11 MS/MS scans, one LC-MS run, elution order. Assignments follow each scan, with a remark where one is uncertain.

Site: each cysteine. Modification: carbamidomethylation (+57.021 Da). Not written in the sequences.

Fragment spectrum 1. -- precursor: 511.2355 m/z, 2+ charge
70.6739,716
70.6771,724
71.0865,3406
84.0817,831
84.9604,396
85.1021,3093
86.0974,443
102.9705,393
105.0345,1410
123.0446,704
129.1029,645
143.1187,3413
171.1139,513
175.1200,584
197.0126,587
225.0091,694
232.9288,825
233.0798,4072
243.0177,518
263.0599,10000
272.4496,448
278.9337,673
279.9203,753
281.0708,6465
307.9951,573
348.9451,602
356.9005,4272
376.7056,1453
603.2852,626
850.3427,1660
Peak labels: nothing assigned
Peptide call: unassigned

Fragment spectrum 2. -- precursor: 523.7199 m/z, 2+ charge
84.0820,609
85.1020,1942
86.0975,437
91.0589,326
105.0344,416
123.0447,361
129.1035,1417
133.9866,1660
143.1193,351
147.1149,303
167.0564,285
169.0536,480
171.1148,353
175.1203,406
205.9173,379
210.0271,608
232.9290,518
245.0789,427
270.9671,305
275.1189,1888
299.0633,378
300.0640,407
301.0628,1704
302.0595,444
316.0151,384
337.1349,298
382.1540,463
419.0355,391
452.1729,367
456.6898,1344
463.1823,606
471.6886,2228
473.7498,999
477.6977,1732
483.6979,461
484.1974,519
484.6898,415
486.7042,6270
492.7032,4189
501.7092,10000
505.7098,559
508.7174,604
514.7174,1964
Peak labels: nothing assigned
Peptide call: unknown

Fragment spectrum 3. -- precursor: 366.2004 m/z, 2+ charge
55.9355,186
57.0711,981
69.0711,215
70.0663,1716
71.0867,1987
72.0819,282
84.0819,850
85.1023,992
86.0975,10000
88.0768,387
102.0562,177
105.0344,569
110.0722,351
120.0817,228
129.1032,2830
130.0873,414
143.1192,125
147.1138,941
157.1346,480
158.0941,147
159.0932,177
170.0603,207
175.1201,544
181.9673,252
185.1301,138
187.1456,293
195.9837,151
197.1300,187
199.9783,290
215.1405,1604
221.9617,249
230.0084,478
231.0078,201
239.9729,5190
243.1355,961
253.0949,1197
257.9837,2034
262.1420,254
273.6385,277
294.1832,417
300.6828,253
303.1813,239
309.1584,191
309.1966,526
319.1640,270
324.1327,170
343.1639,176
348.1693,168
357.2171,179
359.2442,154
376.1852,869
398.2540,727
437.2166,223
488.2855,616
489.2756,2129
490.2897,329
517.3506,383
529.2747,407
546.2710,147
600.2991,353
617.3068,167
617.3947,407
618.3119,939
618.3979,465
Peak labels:
147.1138 y1 +K
262.1420 y2 +D
319.1640 y3 +G
376.1852 y4 +G
489.2756 y5 +L
618.3119 y6 +E
243.1355 b2 +IE
129.1032 y1-H2O
130.0873 y1-NH3
600.2991 y6-H2O
215.1405 a2
343.1639 int. LGGD
84.0819 Imm-K-NH3
86.0975 Imm-L/I
102.0562 Imm-E
Peptide call: IELGGDK (0.95)

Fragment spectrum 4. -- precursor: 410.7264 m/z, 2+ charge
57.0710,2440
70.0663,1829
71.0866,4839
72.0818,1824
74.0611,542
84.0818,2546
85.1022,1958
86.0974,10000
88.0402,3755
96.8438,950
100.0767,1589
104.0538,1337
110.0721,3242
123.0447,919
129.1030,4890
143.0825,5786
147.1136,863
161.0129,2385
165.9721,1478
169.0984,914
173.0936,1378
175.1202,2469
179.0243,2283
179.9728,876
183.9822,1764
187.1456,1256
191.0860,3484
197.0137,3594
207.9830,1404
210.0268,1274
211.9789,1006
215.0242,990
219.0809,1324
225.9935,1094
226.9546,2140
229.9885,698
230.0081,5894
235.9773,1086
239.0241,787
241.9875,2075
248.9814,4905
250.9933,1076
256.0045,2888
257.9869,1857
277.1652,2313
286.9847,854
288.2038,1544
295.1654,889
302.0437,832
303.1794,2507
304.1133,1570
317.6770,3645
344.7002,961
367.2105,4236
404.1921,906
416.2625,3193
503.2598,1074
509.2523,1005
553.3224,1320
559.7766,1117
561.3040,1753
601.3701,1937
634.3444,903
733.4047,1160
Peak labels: nothing assigned
Peptide call: no confident match

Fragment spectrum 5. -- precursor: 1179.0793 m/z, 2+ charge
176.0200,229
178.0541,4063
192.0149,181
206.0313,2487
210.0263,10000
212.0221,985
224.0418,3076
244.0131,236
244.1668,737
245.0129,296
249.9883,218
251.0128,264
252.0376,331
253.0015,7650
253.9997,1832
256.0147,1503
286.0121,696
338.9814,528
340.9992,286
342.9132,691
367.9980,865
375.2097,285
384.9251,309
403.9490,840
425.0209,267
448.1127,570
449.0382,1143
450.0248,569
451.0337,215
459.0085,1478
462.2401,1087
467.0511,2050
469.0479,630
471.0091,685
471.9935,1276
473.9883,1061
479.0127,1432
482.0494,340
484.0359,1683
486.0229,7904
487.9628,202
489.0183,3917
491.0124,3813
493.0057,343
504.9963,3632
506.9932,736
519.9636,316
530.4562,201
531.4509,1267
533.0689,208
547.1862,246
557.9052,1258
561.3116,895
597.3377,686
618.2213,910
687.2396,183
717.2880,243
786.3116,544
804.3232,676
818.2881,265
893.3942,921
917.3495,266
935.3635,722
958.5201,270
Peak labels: nothing assigned
Peptide call: not identified

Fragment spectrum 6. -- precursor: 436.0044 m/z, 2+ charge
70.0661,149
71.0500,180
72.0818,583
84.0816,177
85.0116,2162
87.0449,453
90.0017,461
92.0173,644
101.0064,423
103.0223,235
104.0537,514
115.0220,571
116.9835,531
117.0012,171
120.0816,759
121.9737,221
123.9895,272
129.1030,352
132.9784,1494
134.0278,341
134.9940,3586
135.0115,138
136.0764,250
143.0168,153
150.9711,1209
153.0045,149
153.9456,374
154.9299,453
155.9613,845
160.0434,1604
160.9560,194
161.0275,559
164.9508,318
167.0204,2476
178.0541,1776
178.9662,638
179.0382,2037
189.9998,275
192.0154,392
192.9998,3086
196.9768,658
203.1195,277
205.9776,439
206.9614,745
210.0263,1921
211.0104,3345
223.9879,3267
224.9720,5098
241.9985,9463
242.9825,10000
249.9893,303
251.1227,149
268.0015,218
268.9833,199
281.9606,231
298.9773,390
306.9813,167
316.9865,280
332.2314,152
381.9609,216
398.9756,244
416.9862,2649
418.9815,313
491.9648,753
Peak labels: nothing assigned
Peptide call: not identified

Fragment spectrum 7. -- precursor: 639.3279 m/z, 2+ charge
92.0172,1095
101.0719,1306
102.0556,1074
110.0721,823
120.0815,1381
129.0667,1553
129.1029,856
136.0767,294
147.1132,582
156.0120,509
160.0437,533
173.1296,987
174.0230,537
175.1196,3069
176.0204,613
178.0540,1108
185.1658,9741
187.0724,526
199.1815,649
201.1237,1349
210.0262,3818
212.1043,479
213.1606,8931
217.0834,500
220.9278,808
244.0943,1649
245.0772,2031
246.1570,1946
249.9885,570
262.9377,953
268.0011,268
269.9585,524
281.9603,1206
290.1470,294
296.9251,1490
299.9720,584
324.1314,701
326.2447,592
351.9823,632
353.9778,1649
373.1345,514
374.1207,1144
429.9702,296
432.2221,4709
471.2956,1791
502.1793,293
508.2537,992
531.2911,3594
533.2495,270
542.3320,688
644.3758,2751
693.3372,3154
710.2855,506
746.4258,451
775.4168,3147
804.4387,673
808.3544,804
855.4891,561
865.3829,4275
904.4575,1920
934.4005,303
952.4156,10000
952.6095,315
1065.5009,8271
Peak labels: nothing assigned
Peptide call: unknown

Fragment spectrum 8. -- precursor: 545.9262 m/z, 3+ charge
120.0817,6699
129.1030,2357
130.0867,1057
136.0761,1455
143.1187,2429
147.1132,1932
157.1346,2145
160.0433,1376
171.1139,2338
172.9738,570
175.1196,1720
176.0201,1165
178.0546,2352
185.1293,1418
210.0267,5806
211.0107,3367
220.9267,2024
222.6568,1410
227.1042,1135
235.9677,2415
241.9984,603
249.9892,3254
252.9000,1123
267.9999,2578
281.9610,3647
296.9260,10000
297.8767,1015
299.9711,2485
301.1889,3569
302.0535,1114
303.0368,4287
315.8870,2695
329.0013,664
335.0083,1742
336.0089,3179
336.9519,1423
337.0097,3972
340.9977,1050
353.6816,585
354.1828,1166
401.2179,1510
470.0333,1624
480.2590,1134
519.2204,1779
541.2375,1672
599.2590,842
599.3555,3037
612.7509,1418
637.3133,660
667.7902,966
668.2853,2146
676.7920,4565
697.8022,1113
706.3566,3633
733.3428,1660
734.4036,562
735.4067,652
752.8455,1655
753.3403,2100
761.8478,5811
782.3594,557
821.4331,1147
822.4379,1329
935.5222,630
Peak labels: nothing assigned
Peptide call: unknown

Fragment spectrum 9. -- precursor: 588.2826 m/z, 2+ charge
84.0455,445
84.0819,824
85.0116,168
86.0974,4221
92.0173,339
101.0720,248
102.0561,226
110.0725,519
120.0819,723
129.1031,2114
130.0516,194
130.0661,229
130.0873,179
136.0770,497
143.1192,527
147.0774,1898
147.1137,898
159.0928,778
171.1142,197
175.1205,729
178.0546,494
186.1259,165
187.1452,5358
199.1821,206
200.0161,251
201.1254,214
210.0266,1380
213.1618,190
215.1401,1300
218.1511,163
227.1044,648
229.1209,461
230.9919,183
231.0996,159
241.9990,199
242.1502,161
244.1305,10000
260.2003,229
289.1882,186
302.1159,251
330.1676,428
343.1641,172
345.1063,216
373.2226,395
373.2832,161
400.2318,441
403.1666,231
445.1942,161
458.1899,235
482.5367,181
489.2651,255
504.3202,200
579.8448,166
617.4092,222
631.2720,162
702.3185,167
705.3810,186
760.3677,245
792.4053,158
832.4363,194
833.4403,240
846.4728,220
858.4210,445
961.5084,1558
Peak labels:
147.0774 y1 +Q
244.1305 y2 +P
302.1159 b2 +WD
403.1666 b3 +T
631.2720 b5 +EV
130.0516 y1-NH3
227.1044 y2-NH3
187.1452 int. TL-CO
201.1254 int. EV-CO
215.1401 int. TL
229.1209 int. EV
231.0996 int. TE
330.1676 int. TEV
445.1942 int. DTEV
84.0455 Imm-E-H2O
86.0974 Imm-L/I
101.0720 Imm-Q
102.0561 Imm-E
159.0928 Imm-W
Peptide call: WDTEVSTLPQ (0.50)

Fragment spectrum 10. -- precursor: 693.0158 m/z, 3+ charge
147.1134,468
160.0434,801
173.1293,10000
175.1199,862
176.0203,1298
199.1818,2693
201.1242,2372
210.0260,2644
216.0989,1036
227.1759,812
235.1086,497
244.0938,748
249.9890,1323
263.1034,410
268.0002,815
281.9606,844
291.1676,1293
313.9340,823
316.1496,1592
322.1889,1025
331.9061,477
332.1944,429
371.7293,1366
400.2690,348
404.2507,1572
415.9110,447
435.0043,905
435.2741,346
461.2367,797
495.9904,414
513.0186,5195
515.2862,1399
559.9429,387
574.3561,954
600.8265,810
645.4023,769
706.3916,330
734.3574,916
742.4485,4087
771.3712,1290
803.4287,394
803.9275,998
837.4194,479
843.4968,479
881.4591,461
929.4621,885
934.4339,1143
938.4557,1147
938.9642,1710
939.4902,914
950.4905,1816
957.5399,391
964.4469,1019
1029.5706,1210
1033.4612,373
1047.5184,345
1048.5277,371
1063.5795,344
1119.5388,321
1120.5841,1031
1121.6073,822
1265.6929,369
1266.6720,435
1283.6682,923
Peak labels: nothing assigned
Peptide call: no peptide assigned

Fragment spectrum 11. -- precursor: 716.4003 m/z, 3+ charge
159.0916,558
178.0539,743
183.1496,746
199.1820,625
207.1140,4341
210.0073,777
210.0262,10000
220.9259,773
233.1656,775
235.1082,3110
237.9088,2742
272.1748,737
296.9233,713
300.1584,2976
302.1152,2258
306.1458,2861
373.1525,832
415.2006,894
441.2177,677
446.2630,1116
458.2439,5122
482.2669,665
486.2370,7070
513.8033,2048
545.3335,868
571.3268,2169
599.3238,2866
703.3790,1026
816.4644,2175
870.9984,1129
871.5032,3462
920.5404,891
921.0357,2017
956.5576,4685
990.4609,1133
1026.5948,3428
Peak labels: nothing assigned
Peptide call: no reliable match

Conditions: Proteins were cut into peptides with trypsin. Instrument: Q Exactive.